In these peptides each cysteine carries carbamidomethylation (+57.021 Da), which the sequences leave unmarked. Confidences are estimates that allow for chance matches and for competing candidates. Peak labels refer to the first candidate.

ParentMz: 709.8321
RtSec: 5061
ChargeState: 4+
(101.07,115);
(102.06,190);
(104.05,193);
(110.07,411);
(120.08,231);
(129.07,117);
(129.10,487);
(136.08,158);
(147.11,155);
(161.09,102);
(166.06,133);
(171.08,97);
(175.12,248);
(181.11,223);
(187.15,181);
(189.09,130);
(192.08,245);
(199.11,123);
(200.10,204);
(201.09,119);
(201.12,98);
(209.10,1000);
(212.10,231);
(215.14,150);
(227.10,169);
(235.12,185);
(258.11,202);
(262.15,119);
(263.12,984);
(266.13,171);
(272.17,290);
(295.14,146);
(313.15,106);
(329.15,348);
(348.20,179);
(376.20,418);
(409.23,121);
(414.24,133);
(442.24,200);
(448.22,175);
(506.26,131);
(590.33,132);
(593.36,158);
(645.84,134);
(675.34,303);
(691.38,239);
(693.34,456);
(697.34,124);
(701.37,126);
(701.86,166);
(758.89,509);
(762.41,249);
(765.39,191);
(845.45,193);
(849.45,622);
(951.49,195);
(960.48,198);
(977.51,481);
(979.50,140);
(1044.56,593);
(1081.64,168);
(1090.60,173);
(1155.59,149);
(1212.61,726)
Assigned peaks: 175.12 -> y1; 272.17 -> y2; 409.23 -> y3; 593.36 -> y5; 845.45 -> y7; 645.84 -> y11^2+; 758.89 -> y13^2+; 506.26 -> y13^3+; 189.09 -> b2; 171.08 -> b2-H2O; 258.11 -> b3-H2O; 161.09 -> a2; 295.14 -> internal PNT-H2O; 313.15 -> internal PNT; 348.20 -> internal LHP; 101.07 -> imm(Q); 102.06 -> imm(E); 104.05 -> imm(M); 110.07 -> imm(H); 120.08 -> imm(F)
Proposed peptide: STSTNQEMPNTEPEFANLHDALHPR
Confidence: 90%
Could also be: none
Elemental formula: C119H182N36O43S
Error: +3.9 ppm
Matched intensity: 25%
Order taken from the database: S1-T2, S3-E12, P13-E14, F15-L18, H19-D20, A21-L22
Likely co-fragmented peptide: AGAELQSATSAAVSR [z=2] - 129.07 -> b2; 200.10 -> b3; 262.15 -> y2; 329.15 -> b4; 590.33 -> y6; 691.38 -> y7; 762.41 -> y8; 849.45 -> y9; 977.51 -> y10; 1090.60 -> y11

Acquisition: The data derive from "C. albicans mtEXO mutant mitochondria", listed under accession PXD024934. Source species: Candida albicans. Sample details: material: isolated mitochondria; extract: FASP trypsin digest. The protease used was trypsin. Spectra from LTQ Orbitrap Elite, fragmentation method HCD.